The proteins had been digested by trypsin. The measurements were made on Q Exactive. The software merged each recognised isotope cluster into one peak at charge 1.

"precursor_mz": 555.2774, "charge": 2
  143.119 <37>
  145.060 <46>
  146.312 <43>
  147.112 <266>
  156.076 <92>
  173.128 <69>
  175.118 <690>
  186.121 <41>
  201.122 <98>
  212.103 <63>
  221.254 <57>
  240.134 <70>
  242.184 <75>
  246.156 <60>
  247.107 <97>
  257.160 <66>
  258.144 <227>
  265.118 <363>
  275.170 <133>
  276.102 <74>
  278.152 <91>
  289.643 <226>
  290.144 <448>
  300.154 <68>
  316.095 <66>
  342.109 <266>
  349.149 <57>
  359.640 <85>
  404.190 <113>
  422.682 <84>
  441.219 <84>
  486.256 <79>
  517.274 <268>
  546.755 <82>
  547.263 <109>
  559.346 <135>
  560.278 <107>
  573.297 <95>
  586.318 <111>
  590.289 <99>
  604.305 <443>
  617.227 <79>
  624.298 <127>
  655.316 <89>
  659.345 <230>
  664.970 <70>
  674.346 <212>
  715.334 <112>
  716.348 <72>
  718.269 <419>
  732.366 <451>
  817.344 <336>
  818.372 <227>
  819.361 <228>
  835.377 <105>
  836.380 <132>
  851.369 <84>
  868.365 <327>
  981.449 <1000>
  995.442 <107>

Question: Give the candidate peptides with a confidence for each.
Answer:
1. KLEDYGEQK (firm, 99%)

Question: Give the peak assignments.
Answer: 981.449 = y8+, 868.365 = y7+, 147.112 = y1+, 258.144 = y2-NH3+, 275.170 = y2+, 624.298 = y5+, 835.377 = b7+, 546.755 = precursor-NH3++, 486.256 = b4+, 242.184 = b2+, 257.160 = y2-H2O+

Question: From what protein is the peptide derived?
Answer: DNA polymerase epsilon catalytic subunit A (POLE, Q07864), residues 1042 to 1050.